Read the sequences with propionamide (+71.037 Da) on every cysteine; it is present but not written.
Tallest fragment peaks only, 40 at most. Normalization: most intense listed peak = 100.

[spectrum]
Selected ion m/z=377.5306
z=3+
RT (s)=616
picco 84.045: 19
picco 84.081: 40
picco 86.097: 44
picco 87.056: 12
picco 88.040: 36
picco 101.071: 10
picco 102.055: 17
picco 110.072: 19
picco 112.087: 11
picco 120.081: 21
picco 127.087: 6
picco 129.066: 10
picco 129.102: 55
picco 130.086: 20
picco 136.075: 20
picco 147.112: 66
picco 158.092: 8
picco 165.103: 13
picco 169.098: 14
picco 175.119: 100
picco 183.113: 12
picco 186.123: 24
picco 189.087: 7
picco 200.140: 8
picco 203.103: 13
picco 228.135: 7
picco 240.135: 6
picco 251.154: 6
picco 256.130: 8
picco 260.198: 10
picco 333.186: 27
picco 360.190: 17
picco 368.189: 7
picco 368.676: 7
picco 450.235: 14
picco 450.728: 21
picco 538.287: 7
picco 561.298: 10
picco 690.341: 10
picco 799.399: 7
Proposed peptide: NVQVEEEKR [75%]
Observed mass: 1129.570 Da
Fragment annotation: immonium E-H2O at 84.045, immonium K-NH3 at 84.081, a1 at 87.056, immonium Q at 101.071, immonium E at 102.055, immonium R-NH3 at 112.087, y1-NH3 at 158.092, y1 at 175.119, a2 at 186.123, y7-H2O++ at 450.235, y7-NH3++ at 450.728, y4 at 561.298, y5 at 690.341

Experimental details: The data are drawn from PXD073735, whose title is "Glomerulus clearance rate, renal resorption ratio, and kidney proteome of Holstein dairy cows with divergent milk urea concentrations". Sampled organism(s): Bos taurus. Recorded for this sample: strain: German Holstein; material: kidney cortex and medulla; medium: total mixed ration, 15% crude protein. Peptides were produced with trypsin as the protease. Measurements were performed with Q Exactive HF as the instrument.